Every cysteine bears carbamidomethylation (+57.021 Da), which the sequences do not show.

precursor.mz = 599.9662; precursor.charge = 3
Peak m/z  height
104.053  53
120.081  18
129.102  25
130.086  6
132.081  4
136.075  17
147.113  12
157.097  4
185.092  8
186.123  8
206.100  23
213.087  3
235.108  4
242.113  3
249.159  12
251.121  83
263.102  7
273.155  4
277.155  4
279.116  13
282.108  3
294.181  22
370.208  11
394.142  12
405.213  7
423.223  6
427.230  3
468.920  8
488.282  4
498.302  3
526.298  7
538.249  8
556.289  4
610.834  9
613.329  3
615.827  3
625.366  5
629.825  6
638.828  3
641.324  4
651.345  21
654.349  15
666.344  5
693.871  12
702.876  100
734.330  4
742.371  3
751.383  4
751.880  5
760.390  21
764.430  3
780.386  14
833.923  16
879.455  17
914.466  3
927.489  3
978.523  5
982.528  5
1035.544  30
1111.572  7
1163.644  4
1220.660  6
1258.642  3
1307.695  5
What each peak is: {"y1": 147.11, "y2": 294.18, "y3": 423.22, "y4": 538.25, "y5": 666.34, "y6": 780.39, "y7": 879.46, "y8": 978.52, "y9": 1035.54, "y10": 1163.64, "y11": 1220.66, "y11^2": 610.83, "y12": 1307.70, "y12^2": 654.35, "y13^2": 702.88, "y13^3": 468.92, "y14^2": 760.39, "y15^2": 833.92, "b2": 279.12, "b3": 394.14, "y1-H2O": 129.10, "y1-NH3": 130.09, "y2-NH3": 277.16, "y3-H2O": 405.21, "y13-H2O^2": 693.87, "y14-H2O^2": 751.38, "y14-NH3^2": 751.88, "a2": 251.12, "internal GV": 157.10, "internal PS": 185.09, "internal GK": 186.12, "internal DP": 213.09, "internal FD-CO": 235.11, "internal PSG": 242.11, "internal FD": 263.10, "internal SGK": 273.16, "internal PSGK": 370.21, "internal PSGKG": 427.23, "internal PSGKGV": 526.30, "immonium M": 104.05, "immonium F": 120.08}
Possible peptides:
1) MFDPSGKGVVNKDEFK [firm, 99%]
Modified residues: none | Theoretical neutral mass: 1796.8767 Da | Bonds covered: 15 of 15 | Protein's organism: Homo sapiens | Observed mass: 1796.877 Da | Residues the ladder does not order: none

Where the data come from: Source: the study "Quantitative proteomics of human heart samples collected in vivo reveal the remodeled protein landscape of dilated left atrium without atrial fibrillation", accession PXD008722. The sample comes from Homo sapiens. Sample conditions: material: right atrium biopsy; clinical group: mitral valve regurgitation; fraction: 4. The protease here was trypsin. Acquired on Q Exactive with HCD.